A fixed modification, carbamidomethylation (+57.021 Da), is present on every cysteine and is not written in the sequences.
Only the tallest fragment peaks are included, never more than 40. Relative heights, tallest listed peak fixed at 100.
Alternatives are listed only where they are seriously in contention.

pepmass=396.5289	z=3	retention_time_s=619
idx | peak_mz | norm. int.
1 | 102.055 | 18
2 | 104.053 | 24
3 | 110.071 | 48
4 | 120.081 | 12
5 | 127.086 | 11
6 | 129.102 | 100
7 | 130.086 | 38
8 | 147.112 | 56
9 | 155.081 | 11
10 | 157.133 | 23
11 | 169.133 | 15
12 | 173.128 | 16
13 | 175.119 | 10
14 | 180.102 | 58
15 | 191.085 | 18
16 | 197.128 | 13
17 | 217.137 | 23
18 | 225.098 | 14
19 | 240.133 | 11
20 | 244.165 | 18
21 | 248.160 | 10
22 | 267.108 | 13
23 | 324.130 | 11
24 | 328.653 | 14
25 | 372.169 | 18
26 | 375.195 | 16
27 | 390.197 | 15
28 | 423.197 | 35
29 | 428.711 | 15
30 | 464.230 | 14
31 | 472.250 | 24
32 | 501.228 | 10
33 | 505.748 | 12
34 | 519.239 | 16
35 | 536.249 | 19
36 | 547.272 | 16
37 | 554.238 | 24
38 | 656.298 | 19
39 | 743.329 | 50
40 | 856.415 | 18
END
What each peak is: 129.102 is y1-H2O+, 147.112 is y1+, 743.329 is y6+, 110.071 is H immonium, 130.086 is y1-NH3+, 104.053 is M immonium, 656.298 is y5+, 102.055 is E immonium, 856.415 is y7+, 372.169 is y6++, 519.239 is y4+, 375.195 is precursor-CH4SO+++, 390.197 is y3+, 428.711 is y7++, 328.653 is y5++, 464.230 is y8++, 197.128 is b2-CH4SO+, 501.228 is y4-H2O+
Top hit: LM[Oxidation]ALSHENEK
Assignment confidence: 99%
Modified residues: oxidation on M2
Error: -0.3 ppm
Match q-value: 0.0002
Taxon: Homo sapiens
Order not fixed by the main ion series: L1-M2, N8-E9

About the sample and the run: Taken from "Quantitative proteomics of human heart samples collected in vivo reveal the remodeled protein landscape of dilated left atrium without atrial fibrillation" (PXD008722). Sample from Homo sapiens. Sample conditions: material: right atrium biopsy; clinical group: mitral valve regurgitation; fraction: 3. For digestion, trypsin was used. The instrument was Q Exactive, and the fragmentation method was HCD.